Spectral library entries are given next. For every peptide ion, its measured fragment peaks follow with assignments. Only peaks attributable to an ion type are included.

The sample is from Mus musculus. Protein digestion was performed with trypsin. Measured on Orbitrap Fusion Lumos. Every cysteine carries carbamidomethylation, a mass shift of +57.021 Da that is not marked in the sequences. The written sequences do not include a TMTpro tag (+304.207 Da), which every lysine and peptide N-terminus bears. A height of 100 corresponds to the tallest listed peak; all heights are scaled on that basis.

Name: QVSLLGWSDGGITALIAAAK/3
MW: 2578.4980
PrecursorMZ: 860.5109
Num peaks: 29
159.09 56 Imm-W
173.09 7 int(TA)
185.13 4 int(AL)
216.11 4 int(GW-28)
244.11 9 int(GW)
286.18 7 int(ITA)
305.22 9 tag ion
317.11 9 int(SDGG)
433.27 25 b_1
446.17 5 int(GWSD)
451.32 63 y_1
504.35 5 a_2
522.36 73 y_2
532.34 26 b_2
593.40 68 y_3
601.37 9 b_3-18
619.38 37 b_3
664.43 71 y_4
714.45 13 b_4-18
732.46 71 b_4
777.52 29 y_5
845.55 100 b_5
890.60 11 y_6
902.57 100 b_6
1060.65 15 a_7
1062.68 7 y_8
1088.65 36 b_7
1175.69 11 b_8
1404.76 19 b_11
Posterior probability: 99%

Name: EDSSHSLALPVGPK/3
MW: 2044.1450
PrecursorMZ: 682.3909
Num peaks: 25
110.07 93 Imm-H
169.13 24 int(PV-28)
197.13 7 int(PV)
305.22 25 tag ion
401.26 6 y_5^2
406.27 9 a_1
421.71 16 b_5-18^2
430.71 40 b_5^2
451.32 22 y_1
465.22 79 b_6-18^2
474.23 100 b_6^2
521.76 30 b_7-18^2
530.77 22 b_7^2
548.37 39 y_2
549.29 15 b_2
566.28 24 b_8^2
605.40 61 y_3
636.32 10 b_3
695.35 10 a_4
704.47 15 y_4
705.34 13 b_4-18
723.35 40 b_4
801.52 44 y_5
860.41 6 b_5
947.43 6 b_6
Posterior probability: 99%